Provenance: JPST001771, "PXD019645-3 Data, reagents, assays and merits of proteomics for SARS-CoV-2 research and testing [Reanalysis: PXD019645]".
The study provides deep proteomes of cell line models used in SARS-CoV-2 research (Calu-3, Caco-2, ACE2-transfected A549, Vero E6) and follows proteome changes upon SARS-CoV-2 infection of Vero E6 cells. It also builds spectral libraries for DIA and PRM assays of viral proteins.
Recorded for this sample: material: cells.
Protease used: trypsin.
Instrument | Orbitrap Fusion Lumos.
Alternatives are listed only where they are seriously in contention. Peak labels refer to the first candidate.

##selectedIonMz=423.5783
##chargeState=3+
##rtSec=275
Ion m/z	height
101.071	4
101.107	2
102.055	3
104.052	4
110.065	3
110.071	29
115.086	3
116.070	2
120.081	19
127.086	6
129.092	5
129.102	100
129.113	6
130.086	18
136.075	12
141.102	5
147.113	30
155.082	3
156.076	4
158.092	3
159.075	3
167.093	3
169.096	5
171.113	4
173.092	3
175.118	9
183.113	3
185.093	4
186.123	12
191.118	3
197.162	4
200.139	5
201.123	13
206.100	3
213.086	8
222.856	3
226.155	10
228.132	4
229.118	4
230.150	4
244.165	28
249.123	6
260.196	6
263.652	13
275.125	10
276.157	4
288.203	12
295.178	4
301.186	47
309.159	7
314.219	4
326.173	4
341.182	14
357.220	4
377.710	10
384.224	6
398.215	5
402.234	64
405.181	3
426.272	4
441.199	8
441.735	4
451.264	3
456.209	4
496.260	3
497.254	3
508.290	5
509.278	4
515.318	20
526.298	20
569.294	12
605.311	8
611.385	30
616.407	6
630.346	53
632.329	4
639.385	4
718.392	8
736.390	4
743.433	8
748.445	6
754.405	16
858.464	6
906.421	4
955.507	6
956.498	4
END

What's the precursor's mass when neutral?
With 1.00728 as the proton mass, (m/z − 1.00728) × 3 = 1267.713 Da.

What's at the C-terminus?
K = lysine.

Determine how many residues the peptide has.
12 amino acid residues.

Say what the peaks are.
147.113 is y1, 244.165 is y2, 301.186 is y3, 402.234 is y4, 515.318 is y5, 630.346 is y6, 743.433 is y7, 858.464 is y8, 955.507 is y9, 186.123 is b2, 314.219 is b3, 526.298 is b5, 263.652 is b5++, 639.385 is b6, 754.405 is b7, 377.710 is b7++, 129.102 is y1-H2O, 130.086 is y1-NH3, 226.155 is y2-H2O, 384.224 is y4-H2O, 169.096 is b2-NH3, 508.290 is b5-H2O, 736.390 is b7-H2O, 611.385 is a6, 127.086 is internal GP-CO, 155.082 is internal GP, 159.075 is internal TG, 185.093 is internal PD-CO, 201.123 is internal DI-CO, 213.086 is internal PD, 229.118 is internal DI, 326.173 is internal PDI, 341.182 is internal KPD, 441.199 is internal PDID, 101.107 is Imm-K

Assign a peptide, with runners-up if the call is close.
GKKPDIDITGPK, probability 99%

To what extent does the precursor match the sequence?
Computed m/z 423.5785, giving -0.4 ppm error.

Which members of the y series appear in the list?
y1, y2, y3, y4, y5, y6, y7, y8 and y9.

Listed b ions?
b2, b3, b5, b6 and b7.